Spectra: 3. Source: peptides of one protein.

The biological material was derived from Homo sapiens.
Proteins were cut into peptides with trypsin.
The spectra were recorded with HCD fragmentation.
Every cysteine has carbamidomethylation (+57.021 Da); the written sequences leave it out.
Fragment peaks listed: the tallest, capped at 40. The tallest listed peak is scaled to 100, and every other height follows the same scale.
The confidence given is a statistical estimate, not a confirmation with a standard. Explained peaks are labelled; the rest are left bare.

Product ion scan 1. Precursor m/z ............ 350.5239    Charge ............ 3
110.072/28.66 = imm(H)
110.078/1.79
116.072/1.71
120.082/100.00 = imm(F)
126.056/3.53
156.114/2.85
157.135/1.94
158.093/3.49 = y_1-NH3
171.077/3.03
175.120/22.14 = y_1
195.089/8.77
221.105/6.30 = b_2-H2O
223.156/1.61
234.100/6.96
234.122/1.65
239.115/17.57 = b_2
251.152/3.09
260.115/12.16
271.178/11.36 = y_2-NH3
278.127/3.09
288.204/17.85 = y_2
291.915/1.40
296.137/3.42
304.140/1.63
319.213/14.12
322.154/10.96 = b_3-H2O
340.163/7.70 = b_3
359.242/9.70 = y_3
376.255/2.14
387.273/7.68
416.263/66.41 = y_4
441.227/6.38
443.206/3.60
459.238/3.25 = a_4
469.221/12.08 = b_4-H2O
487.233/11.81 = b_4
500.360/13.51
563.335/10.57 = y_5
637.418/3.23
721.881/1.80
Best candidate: HTTFFGAIR
Match probability: 99%

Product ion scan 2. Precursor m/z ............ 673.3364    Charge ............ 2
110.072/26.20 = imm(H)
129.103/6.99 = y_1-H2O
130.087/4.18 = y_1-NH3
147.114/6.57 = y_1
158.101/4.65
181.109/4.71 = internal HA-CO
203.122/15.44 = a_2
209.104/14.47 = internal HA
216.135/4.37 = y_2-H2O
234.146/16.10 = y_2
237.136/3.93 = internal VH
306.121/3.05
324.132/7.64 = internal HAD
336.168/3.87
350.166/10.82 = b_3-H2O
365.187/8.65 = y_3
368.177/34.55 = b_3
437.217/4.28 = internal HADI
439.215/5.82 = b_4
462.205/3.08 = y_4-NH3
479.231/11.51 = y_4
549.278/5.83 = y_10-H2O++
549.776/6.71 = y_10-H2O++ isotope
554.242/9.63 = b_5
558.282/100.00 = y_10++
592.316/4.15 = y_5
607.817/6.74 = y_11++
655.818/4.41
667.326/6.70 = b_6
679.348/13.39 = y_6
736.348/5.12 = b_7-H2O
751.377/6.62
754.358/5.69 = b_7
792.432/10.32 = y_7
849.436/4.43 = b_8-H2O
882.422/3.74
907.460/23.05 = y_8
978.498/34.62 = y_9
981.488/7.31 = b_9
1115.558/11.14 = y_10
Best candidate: MVHADISINMSK
Match probability: 99%

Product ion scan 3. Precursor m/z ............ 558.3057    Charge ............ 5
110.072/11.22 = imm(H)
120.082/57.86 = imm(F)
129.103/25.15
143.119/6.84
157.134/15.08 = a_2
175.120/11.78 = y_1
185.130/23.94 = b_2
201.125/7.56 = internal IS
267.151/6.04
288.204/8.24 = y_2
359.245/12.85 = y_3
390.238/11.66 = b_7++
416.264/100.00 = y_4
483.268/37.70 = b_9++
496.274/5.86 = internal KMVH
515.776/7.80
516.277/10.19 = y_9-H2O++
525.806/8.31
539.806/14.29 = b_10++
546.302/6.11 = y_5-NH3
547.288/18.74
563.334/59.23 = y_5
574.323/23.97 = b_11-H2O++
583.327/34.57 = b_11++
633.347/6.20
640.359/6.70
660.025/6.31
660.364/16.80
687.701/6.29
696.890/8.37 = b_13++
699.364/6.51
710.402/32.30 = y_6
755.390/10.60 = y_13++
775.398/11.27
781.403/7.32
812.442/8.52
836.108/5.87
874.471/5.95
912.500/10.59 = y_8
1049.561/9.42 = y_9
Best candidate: IAVKMVHADISINMSKHTTFFGAIR
Match probability: 99%

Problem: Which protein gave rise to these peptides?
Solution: Ectodysplasin-A (EDA, Q92838).

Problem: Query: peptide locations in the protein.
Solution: IAVKMVHADISINMSKHTTFFGAIR (360-384), MVHADISINMSK (364-375), HTTFFGAIR (376-384).

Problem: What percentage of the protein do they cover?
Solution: 25 of its 391 residues (6%).